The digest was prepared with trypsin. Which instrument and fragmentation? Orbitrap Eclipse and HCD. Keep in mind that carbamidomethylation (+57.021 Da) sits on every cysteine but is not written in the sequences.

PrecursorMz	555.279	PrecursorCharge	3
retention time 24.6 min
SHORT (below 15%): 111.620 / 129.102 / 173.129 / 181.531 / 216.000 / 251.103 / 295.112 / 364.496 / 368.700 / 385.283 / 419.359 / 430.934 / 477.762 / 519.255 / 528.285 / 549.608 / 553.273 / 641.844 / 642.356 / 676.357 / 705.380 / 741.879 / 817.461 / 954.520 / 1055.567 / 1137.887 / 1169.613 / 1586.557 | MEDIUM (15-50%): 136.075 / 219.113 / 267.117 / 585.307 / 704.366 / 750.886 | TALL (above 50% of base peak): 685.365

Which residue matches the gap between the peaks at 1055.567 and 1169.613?
The spacing comes out at 114.046. That corresponds to asparagine (N), residue mass 114.043.

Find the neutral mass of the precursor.
A neutral mass of 1662.815 Da follows from (m/z − 1.00728) × 3.

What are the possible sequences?
YMSINTHLGKEQSR (prob. 99%)

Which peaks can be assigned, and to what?
y12(2+) 685.365
a2 267.117
y13(2+) 750.886
imm(Y) 136.075
y10(2+) 585.307
y6 704.366
y7 817.461
y8 954.520
b2 295.112
y11(2+) 641.844
y12-18(2+) 676.357
y4 519.255
y10 1169.613
y8(2+) 477.762
y9(2+) 528.285
precursor-17(3+) 549.608
y9 1055.567
y13-18(2+) 741.879

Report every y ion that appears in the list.
y4, y6, y7, y8, y9, y10, y11, y12 and y13.

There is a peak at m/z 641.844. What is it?
The ion y11(2+) gives the peak at m/z 641.844; it corresponds to the last 11 residues (INTHLGKEQSR), charge 2+.